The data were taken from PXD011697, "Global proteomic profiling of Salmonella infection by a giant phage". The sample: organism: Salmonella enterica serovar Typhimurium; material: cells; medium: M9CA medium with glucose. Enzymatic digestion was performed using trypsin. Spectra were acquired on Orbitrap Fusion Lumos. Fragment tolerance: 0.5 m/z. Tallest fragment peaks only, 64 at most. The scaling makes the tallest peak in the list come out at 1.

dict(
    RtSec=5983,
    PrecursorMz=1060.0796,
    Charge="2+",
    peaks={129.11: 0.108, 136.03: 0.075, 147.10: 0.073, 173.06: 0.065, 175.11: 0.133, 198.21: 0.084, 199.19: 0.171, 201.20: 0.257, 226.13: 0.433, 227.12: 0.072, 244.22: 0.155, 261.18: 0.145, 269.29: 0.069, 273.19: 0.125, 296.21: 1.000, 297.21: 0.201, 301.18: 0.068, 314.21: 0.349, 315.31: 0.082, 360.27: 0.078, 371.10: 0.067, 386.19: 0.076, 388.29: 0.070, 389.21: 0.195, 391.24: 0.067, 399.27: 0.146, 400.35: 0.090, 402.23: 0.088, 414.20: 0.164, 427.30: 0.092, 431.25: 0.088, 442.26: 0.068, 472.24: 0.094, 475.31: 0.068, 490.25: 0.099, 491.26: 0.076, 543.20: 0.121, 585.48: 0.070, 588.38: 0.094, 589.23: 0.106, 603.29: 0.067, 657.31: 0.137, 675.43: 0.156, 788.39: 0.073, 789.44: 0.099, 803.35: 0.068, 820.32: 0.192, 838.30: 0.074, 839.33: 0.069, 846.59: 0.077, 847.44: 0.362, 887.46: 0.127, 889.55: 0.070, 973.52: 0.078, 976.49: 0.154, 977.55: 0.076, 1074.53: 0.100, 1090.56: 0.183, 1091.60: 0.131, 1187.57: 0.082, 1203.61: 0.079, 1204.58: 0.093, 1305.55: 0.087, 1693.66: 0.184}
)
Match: LSIIPQYTLNSTLSWQVR
ID confidence: 0.99
Competing matches: none
Precursor mass error: -1.3 ppm
Intensity explained: 45%
Cleavages seen: 12 of 17
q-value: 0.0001
Neutral mass: 2118.145 Da
Residues the ladder does not order: L1-S2, P5-T8, Q16-V17
Assignments: y1 175.11, y3 402.23, y4 588.38, y5 675.43, y6 788.39, y7 889.55, y8 976.49, y9 1090.56, y10 1203.61, y14^2 847.44, b2 201.20, b3 314.21, b4 427.30, y5-H2O 657.31, y13-H2O^2 789.44, b3-H2O 296.21, a2 173.06, a4 399.27, imm. Y 136.03, y8 isotope 977.55, y9 isotope 1091.60